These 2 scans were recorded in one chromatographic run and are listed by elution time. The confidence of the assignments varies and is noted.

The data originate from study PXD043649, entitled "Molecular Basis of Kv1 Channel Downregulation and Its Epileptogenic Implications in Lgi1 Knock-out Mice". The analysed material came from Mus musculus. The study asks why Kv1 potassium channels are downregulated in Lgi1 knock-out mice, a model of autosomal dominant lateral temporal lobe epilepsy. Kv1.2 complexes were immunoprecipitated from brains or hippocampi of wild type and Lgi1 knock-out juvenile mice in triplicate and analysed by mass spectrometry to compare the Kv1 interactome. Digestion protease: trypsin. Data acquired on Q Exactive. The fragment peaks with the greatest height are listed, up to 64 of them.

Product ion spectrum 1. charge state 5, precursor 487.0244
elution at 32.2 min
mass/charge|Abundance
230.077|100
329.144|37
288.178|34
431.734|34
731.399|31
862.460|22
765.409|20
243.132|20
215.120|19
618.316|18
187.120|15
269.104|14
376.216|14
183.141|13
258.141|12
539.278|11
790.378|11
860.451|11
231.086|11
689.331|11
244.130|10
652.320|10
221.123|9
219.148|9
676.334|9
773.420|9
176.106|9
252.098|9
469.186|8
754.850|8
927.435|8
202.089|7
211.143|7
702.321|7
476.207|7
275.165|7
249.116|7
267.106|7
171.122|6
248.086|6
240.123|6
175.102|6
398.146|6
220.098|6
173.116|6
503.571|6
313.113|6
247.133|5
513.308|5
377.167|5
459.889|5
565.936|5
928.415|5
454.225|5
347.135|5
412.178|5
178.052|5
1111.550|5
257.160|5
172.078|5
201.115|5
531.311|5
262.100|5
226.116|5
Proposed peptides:
#1 [Carbamidomethyl]-GDVFTC[Carbamidomethyl]SVMHEALHNHYTQK [medium]
#2 GD[Carbamidomethyl]VFTC[Carbamidomethyl]SVMHEALHNHYTQK [very low]
Positional isomers that this scan does not fully resolve.
Labelled peaks, assuming the first:
b2	230.077
b3	329.144
y3	376.216
y2-NH3	258.141
y4	539.278
y6	790.378
y11²⁺	689.331
y5	676.334
int(MHEA)	469.186
y12²⁺	754.850
y7	927.435
b4	476.207
int(MHE)	398.146
y12³⁺	503.571
y11³⁺	459.889
int(C[Carbamidomethyl]SV)	347.135
y9	1111.550
y2-H2O	257.160
y5³⁺	226.116

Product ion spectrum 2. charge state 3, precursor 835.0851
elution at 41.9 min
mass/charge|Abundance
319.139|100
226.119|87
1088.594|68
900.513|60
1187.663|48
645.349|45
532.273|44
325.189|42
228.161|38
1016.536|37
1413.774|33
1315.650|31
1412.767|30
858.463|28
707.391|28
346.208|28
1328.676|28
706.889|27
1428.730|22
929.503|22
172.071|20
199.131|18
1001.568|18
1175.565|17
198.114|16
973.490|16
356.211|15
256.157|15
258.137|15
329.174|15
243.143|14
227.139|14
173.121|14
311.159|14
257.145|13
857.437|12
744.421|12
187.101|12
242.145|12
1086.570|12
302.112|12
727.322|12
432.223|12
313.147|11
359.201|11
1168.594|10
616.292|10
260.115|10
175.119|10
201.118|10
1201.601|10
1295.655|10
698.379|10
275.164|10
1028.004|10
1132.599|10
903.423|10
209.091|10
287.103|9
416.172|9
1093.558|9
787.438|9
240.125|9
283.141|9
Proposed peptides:
#1 NGFIQSLKD[Carbamidomethyl]DPSQSANVLGEAQK [very low]
#2 NGFIQSLKDD[Carbamidomethyl]PSQSANVLGEAQK [very low]
#3 NGFIQSLK[Carbamidomethyl]DDPSQSANVLGEAQK [very low]
Positional isomers that this scan does not fully resolve.
Labelled peaks, assuming the first:
b3	319.139
y6	645.349
y5	532.273
y10	1016.536
y8	858.463
y3	346.208
y13	1328.676
y9	929.503
b2	172.071
b10	1175.565
y7	744.421
b3-NH3	302.112
b4	432.223
int(PSQ)	313.147
y19-NH3²⁺	1028.004